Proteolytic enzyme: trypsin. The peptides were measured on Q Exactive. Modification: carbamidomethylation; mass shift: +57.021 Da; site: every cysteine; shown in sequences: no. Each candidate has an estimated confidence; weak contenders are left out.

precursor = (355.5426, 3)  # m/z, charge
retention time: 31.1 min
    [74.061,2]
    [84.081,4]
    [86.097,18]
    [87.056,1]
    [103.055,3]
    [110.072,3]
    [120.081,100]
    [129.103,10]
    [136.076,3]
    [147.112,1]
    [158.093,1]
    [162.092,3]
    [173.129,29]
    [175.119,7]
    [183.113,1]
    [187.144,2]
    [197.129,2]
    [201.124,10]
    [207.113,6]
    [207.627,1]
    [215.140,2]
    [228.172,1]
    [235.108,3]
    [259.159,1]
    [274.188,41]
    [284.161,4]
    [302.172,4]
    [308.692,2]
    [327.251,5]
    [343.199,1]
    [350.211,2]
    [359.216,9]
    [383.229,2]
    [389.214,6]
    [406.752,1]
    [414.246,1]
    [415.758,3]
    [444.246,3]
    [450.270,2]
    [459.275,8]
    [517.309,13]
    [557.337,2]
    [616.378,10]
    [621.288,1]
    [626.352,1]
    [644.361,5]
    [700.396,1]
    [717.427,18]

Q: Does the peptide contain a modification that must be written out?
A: No reportable modification.

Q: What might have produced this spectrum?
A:
1) FSLTVKDVR | 99%

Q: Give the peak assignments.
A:
y1+ +R: 175.12
y2+ +V: 274.19
y3+ +D: 389.21
y4+ +K: 517.31
y4++: 259.16
y5+ +V: 616.38
y5++: 308.69
y6+ +T: 717.43
y6++: 359.22
y7++ +L: 415.76
y8++ +S: 459.28
b2+ +FS: 235.11
y1-NH3+: 158.09
y6-NH3+: 700.40
y6-H2O++: 350.21
y7-H2O++: 406.75
y8-H2O++: 450.27
a2+: 207.11
int(SL-CO): 173.13
int(SL-H2O): 183.11
int(LT-CO): 187.14
int(LT-H2O): 197.13
int(SL): 201.12
int(LT): 215.14
int(VK): 228.17
int(SLT-H2O): 284.16
int(SLT): 302.17
int(VKD): 343.20
int(TVKD): 444.25
immonium T: 74.06
immonium K-NH3: 84.08
immonium L/I: 86.10
immonium F: 120.08

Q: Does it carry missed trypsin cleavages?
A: 1 skipped, after K6.

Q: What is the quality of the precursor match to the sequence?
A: By calculation the m/z is 355.5415, which means an error of +3.2 ppm.

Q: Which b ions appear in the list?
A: b2.